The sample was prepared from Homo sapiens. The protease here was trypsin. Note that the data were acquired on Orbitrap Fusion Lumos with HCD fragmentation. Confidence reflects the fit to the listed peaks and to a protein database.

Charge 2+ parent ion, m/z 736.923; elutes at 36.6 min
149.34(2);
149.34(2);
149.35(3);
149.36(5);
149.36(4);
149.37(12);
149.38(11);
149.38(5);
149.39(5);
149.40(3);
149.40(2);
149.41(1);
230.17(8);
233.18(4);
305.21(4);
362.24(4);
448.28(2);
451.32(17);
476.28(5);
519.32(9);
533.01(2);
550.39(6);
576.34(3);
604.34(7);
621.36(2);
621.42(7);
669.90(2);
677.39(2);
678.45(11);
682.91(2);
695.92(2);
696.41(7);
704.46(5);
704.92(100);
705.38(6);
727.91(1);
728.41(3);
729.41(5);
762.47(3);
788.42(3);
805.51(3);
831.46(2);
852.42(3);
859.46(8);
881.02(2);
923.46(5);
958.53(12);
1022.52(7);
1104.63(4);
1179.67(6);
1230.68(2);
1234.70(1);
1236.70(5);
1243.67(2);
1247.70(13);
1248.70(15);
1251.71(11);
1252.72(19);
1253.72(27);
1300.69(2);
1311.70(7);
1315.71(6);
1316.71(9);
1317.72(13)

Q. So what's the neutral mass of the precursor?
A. 1471.831 Da, which is the difference m/z − 1.00728 multiplied by 2.

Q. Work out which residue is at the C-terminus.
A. That is lysine (K).

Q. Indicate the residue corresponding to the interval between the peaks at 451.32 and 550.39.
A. With a residue mass of 99.07, valine (V) matches the gap of 99.07.

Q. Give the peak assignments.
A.
whole tag: 305.21
b1: 362.24
a2: 448.28
y1: 451.32
b2: 476.28
y2: 550.39
a3: 576.34
b3: 604.34
y3: 621.42
a4: 677.39
y4-CH4SO: 704.46
p-CH4SO++: 704.92
b4: 705.38
p-H2O++: 727.91
p-NH3++: 728.41
b5-CH4SO: 788.42
y5-CH4SO: 805.51
b5: 852.42
b6-CH4SO: 859.46
b6: 923.46
b7-CH4SO: 958.53
b7: 1022.52

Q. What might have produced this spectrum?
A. (+304.21)-GNQTM(+15.99)AVK(+304.21)
Probability: 0.99